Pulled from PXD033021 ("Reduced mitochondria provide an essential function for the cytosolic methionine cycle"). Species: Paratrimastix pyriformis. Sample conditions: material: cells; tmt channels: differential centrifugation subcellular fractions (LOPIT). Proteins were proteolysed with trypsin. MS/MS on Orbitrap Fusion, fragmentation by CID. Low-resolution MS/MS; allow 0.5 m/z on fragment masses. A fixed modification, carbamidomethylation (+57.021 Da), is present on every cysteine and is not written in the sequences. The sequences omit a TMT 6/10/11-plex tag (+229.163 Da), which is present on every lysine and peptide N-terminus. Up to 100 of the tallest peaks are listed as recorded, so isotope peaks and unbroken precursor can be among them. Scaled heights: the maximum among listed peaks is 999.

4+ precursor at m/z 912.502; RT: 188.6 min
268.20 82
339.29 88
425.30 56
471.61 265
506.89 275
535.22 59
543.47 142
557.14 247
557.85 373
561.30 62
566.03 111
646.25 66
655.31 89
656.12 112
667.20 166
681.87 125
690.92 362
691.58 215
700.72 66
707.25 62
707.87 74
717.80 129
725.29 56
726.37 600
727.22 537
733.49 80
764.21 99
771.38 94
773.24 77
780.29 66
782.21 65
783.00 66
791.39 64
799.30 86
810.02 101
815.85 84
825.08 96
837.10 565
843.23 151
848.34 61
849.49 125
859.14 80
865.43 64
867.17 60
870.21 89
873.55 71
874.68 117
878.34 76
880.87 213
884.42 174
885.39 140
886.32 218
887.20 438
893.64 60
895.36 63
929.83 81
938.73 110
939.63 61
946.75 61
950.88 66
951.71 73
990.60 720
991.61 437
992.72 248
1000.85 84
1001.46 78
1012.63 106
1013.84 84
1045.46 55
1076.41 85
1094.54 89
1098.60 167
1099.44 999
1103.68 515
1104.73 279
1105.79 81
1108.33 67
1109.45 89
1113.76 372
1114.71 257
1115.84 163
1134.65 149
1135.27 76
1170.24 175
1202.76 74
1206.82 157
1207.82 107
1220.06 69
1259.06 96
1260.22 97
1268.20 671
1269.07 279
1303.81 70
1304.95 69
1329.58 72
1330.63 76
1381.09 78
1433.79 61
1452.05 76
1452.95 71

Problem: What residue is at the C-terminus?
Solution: The residue is arginine (R).

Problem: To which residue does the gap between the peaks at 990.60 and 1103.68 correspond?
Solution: They sit 113.08 apart, and that matches leucine or isoleucine (L/I) (residue mass 113.08).

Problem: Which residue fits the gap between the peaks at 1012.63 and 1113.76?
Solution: The gap equals 101.13 and corresponds to threonine (T), which has a residue mass of 101.05.

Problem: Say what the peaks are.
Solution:
667.20 → y_5
780.29 → y_6
893.64 → y_7
990.60 → y_8
1103.68 → y_9
1202.76 → y_10
1303.81 → y_11
1000.85 → y_18++
1098.60 → y_20++
561.30 → b_3
771.38 → b_5
884.42 → b_6
1012.63 → b_8
1113.76 → b_9
1452.05 → b_13
938.73 → b_17++
1108.33 → b_21++
1329.58 → b_25++
929.83 → b_17-H2O++
991.61 → y_8 M+1
1104.73 → y_9 M+1
1114.71 → b_9 M+1
1304.95 → y_11 M+1
1452.95 → b_13 M+1

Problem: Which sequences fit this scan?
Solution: VMTPILGATPVAAPVVEGPNAETVLPLLTEMMR
Reliability: near certain

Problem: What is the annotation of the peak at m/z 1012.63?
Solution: The peak at m/z 1012.63 is assigned to b_8, which represents the first 8 residues (VMTPILGA), charge 1+.

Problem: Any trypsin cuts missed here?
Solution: Zero missed sites.

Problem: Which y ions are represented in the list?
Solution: y5, y6, y7, y8, y9, y10, y11, y18 and y20.